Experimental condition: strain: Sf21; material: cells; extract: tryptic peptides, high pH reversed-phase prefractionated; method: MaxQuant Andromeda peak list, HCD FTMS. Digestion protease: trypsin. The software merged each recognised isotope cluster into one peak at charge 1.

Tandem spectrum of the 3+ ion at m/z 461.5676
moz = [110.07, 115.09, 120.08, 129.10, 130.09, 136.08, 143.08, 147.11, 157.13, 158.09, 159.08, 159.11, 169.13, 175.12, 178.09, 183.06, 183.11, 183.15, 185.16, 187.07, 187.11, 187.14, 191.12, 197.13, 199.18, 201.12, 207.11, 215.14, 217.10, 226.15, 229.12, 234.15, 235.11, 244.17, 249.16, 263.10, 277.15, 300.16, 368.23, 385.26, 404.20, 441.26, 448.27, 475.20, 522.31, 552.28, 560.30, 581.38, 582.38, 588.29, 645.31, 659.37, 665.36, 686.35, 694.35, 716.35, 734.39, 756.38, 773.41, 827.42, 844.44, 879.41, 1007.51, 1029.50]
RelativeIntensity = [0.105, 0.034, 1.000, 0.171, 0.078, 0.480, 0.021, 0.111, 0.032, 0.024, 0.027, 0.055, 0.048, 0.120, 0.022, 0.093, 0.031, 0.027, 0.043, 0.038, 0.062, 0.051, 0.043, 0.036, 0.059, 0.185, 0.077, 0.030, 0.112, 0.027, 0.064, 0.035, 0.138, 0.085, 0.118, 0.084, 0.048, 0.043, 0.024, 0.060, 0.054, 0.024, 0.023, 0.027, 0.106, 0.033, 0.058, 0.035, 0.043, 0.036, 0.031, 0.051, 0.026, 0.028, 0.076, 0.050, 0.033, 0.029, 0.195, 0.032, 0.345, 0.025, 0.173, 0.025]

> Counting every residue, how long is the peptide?
11 residues long.

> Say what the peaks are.
F immonium = 120.08, y1-H2O = 129.10, y1-NH3 = 130.09, Y immonium = 136.08, y1 = 147.11, int. DL-CO = 201.12, int. DL = 229.12, a2 = 235.11, int. LY-CO = 249.16, b2 = 263.10, int. LY = 277.15, y3 = 404.20, int. ANVR = 441.26, y4 = 560.30, y5 = 659.37, y6-NH3 = 756.38, y6 = 773.41, y7-NH3 = 827.42, y7 = 844.44, y8 = 1007.51

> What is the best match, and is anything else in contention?
FDLYANVRPC(+57.02)K (very strong)

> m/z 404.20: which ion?
It is y3 at m/z 404.20: the last 3 residues (PCK), charge 1+.

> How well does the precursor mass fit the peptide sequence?
Calc. m/z 461.5677, error -0.2 ppm.

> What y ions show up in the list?
y1, y3, y4, y5, y6, y7 and y8.

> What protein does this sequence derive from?
Isocitrate dehydrogenase [NAD] subunit, mitochondrial (SFRICE_015578, A0A2H1W2T3, Spodoptera frugiperda), residues 151 to 161 (not unique: other genes encoding it, 2).